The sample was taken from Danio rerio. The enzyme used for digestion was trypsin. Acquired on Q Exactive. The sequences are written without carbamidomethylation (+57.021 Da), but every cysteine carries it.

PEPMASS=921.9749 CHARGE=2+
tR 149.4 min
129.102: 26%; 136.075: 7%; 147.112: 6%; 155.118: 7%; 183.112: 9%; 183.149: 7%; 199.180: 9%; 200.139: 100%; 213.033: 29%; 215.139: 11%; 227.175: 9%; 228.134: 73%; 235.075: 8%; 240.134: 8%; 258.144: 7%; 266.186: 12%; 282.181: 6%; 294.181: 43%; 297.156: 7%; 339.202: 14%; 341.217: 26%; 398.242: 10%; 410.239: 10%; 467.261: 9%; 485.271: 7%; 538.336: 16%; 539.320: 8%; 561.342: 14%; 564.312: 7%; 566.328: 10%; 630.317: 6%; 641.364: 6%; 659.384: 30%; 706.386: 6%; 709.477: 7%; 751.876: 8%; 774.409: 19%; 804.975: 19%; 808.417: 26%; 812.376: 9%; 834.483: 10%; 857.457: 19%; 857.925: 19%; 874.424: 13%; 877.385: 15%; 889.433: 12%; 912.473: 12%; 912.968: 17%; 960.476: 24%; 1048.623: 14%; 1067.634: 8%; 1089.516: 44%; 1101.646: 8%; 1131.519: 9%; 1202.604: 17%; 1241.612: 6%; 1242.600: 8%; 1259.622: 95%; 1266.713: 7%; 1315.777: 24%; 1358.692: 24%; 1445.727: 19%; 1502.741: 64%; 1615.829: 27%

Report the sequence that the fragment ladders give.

Precursor neutral mass is 1841.935 Da (m/z 921.9749, charge state 2+).

y ions, from the C-terminus, starting at water plus a proton (19.018):
y1 147.112: +128.094 = K
y ion 659.384: +512.272 = unidentified residues
y ion 774.409: +115.025 = D
y ion 889.433: +115.024 = D
y ion 960.476: +71.043 = A
y ion 1089.516: +129.040 = E
y ion 1202.604: +113.088 = L/I
y ion 1259.622: +57.018 = G
y ion 1358.692: +99.070 = V
y ion 1445.727: +87.035 = S
y ion 1502.741: +57.014 = G
y ion 1615.829: +113.088 = L/I
Delta (MH+ - last y): 227.11 = a gap that fits L/I + N, or Q + V (order open)

b series, read from the N-terminus, beginning at a proton (1.007):
b2 228.134: +227.127 = a gap that fits A + R, or L/I + N, or Q + V (order open)
b3 341.217: +113.083 = L/I
b4 398.242: +57.025 = G
b5 485.271: +87.029 = S
b ion 641.364: +156.093 = a gap that fits R, or G + V (order open)

Sequence with mass gaps: [227.127 Da]LGSVGLEADD[512.272 Da]K. L is written for L/I.

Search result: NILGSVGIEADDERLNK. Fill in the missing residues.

NI weighs 227.127, for the gap of 227.127.
ERLN weighs 512.271, for the gap of 512.272.
Total: 1841.948 Da calculated, 1841.935 Da from the precursor.

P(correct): 90%
Labelled peaks: {"y1-18": 129.102, "y1": 147.112, "int(IL-28)": 199.180, "a2": 200.139, "int(IL)": 227.175, "b2": 228.134, "int(LGS-18)": 240.134, "int(LGS)": 258.144, "b3": 341.217, "b4": 398.242, "b5-18": 467.261, "b5": 485.271, "b6-18": 566.328, "y11^2+": 630.317, "b7": 641.364, "y5": 659.384, "y14^2+": 751.876, "y6": 774.409, "y15^2+": 808.417, "y7": 889.433, "precursor-18^2+": 912.968, "y8": 960.476, "y9": 1089.516, "y10": 1202.604, "y11-18": 1241.612, "y11-17": 1242.600, "y11": 1259.622, "y12": 1358.692, "y13": 1445.727, "y14": 1502.741, "y15": 1615.829}